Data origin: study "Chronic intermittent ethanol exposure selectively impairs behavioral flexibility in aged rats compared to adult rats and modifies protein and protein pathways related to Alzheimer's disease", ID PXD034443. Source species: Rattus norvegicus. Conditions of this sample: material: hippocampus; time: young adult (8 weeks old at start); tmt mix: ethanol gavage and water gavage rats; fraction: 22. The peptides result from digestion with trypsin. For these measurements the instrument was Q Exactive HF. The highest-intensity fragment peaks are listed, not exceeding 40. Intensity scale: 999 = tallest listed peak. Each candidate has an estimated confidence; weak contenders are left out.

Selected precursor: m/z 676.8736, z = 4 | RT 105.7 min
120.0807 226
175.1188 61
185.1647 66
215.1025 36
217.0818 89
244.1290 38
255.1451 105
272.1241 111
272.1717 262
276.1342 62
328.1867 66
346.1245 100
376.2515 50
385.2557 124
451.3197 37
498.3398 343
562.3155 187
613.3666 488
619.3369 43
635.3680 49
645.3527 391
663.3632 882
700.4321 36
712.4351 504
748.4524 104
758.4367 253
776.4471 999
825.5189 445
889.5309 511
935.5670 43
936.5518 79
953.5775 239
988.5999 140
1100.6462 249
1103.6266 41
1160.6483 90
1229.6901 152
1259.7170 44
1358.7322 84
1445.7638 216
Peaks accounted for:
120.0807  immonium F
175.1188  y1
215.1025  internal-VD
217.0818  internal-SE
244.1290  internal-GVS
255.1451  y2-NH3
272.1241  internal-VDG
272.1717  y2
276.1342  internal-FQ
328.1867  internal-LVD
346.1245  internal-SEE
376.2515  b1
385.2557  y3
498.3398  y4
562.3155  b3
613.3666  y5
635.3680  a4
645.3527  b4-H2O
663.3632  b4
712.4351  y6
748.4524  a5
758.4367  b5-H2O
776.4471  b5
825.5189  y7
889.5309  b6
935.5670  y8-H2O
936.5518  y8-NH3
953.5775  y8
988.5999  b7
1100.6462  y9
1103.6266  b8
1160.6483  b9
1229.6901  y10
1259.7170  b10
1358.7322  y11
1445.7638  y12
Peptide: [+304.2071]-AGETILVDGVSEEFQLVDLLPR
Match confidence: very strong
Molecular formula: C115[13C]7H199N27[15N]2O39
Monoisotopic mass: 2703.4656 Da
Precursor mass error: -0.1 ppm
Intensity explained: 98%
Cleavages seen: 20 of 21
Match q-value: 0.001
Protein's organism: Rattus norvegicus
Precursor neutral mass: 2703.465 Da
Peptide ends: one end was not made by the enzyme
Residues whose order the peaks leave open: G2-E3